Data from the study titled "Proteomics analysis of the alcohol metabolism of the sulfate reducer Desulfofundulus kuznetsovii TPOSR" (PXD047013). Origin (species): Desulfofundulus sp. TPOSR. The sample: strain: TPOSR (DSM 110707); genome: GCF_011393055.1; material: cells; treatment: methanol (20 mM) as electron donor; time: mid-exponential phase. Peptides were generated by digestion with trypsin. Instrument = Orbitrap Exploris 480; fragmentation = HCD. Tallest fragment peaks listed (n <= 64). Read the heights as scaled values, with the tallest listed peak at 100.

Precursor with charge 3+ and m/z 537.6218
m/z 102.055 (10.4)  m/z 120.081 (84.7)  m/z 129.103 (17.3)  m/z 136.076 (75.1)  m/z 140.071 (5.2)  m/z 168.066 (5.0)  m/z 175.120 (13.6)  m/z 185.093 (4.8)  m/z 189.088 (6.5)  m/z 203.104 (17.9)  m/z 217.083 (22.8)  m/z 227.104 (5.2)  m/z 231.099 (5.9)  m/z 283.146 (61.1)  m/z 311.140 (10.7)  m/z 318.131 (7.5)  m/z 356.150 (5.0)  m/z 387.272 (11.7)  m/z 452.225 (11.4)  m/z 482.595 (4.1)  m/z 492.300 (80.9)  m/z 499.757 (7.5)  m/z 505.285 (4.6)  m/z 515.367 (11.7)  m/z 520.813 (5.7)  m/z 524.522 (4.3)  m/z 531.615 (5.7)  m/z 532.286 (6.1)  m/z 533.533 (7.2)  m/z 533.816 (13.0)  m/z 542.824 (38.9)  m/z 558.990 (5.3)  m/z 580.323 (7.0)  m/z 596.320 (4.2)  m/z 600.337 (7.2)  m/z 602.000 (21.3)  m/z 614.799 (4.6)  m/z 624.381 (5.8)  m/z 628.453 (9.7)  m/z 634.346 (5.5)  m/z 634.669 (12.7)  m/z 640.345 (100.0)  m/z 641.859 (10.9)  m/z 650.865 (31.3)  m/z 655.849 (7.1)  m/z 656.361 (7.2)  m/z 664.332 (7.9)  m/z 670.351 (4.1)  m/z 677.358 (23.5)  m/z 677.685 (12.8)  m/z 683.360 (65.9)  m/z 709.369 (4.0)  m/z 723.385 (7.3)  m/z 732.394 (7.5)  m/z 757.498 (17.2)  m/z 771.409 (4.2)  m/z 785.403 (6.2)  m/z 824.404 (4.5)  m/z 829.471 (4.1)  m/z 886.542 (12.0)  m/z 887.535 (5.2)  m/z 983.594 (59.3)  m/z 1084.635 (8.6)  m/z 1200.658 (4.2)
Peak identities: 175.120 -> y1 | 387.272 -> y3 | 515.367 -> y4 | 628.453 -> y5 | 757.498 -> y6 | 886.542 -> y7 | 983.594 -> y8 | 492.300 -> y8++ | 1084.635 -> y9 | 542.824 -> y9++ | 600.337 -> y10++ | 650.865 -> y11++ | 732.394 -> y12++ | 311.140 -> b2 | 533.816 -> y9-H2O++ | 641.859 -> y11-H2O++ | 723.385 -> y12-H2O++ | 283.146 -> a2 | 531.615 -> p-H2O+++ | 189.088 -> int TD-CO | 217.083 -> int TD | 227.104 -> int PE | 318.131 -> int TDT | 356.150 -> int PEE | 102.055 -> immonium E | 120.081 -> immonium F | 136.076 -> immonium Y
Ranking:
1. FYTDTPEEIKLVR (prob. 0.99)
Mass error: +5.2 ppm
Cleavages seen: 11 of 12
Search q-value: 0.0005
Protein: Formate--tetrahydrofolate ligase (fhs, A0A1M6DXT7)
Specificity: one end was not made by the enzyme